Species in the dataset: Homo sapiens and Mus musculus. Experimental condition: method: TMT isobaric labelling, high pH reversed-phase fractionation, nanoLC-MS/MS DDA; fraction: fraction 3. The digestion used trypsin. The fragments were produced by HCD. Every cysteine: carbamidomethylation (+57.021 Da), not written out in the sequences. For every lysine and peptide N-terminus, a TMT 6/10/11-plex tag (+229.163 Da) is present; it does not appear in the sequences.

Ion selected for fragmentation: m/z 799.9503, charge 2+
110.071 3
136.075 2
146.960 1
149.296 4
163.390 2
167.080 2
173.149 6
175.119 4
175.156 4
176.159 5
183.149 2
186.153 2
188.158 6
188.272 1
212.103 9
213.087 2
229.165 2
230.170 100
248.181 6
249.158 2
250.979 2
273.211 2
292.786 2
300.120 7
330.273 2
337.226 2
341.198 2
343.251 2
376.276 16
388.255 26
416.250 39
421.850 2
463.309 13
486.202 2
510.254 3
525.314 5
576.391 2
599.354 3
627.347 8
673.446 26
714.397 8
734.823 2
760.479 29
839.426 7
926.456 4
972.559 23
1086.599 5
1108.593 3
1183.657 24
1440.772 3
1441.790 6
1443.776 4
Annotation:
230.170 → tag ion
416.250 → b1
760.479 → y5
673.446 → y4
388.255 → a1
1183.657 → y9
972.559 → y7
376.276 → y1
463.309 → y2
212.103 → int. PN
627.347 → b3
300.120 → int. PDS
839.426 → b5
1086.599 → y8
926.456 → b6
599.354 → a3
510.254 → int. PDSPI
213.087 → int. PD
576.391 → y3
Peptide matches:
1. WPNPDSPISK	0.99
PTMs: only the fixed ones
Calculated monoisotopic mass: 1597.8870 Da
Precursor error: -0.6 ppm
Explained intensity: 77%
Cleavages seen: 8 of 9
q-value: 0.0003
Residues the ladder does not order: P4-D5